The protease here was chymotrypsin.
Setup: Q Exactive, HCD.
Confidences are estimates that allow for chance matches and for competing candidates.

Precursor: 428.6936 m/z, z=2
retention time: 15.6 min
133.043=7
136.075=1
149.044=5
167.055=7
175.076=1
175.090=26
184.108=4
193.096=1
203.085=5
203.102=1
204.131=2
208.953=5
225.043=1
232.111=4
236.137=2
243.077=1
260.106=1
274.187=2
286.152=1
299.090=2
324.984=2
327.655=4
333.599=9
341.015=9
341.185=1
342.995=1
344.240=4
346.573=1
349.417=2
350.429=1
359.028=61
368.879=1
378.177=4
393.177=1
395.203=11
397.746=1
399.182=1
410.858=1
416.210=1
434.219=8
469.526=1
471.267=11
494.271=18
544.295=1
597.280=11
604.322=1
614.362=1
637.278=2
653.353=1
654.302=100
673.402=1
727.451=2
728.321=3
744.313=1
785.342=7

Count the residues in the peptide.
7 residues.

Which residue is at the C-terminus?
Residue: phenylalanine (F).

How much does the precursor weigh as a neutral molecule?
First m/z − 1.00728, then × 2: 855.373 Da.

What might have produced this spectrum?
AMGQRM[Oxidation]F (0.95)

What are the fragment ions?
| m/z | ion |
|---|---|
| 175.090 | a2+ |
| 203.085 | b2+ |
| 232.111 | a3+ |
| 260.106 | b3+ |
| 327.655 | y5++ |
| 393.177 | y6++ |
| 597.280 | y4+ |
| 637.278 | y5-NH3+ |
| 654.302 | y5+ |
| 785.342 | y6+ |